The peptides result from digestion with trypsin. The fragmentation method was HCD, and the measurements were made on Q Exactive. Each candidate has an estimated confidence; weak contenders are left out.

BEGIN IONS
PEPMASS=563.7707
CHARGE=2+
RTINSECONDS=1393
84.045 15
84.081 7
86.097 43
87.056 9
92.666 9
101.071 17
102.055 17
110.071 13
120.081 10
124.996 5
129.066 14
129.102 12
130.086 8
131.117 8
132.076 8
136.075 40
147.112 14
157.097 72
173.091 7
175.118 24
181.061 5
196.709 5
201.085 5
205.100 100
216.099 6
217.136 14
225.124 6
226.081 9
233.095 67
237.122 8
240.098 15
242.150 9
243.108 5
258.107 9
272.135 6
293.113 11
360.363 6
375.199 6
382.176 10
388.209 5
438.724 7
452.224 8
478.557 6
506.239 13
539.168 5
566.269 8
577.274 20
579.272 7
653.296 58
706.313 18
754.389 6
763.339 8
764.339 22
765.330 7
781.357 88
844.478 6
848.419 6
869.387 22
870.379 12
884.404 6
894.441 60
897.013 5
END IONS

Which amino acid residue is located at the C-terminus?
Arginine (R)

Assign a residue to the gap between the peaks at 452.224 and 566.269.
With a residue mass of 114.043, asparagine (N) matches the gap of 114.045.

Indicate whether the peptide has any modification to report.
Negative.

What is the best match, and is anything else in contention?
- TMIQSNYNR, 99%

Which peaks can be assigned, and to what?
175.118: y1, 452.224: y3, 566.269: y4, 653.296: y5, 781.357: y6, 894.441: y7, 233.095: b2, 272.135: y2-17, 763.339: y6-18, 382.176: y6-18^2, 205.100: a2, 216.099: internal QS, 242.150: internal IQ, 84.045: imm(Q-17), 86.097: imm(L/I), 87.056: imm(N), 101.071: imm(Q), 136.075: imm(Y)

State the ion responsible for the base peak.
m/z 205.100 is identified as a2, representing the first 2 residues (TM), charge 1+, minus CO.

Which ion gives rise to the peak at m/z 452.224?
The identity of the m/z 452.224 peak is y3: the last 3 residues (YNR), charge 1+.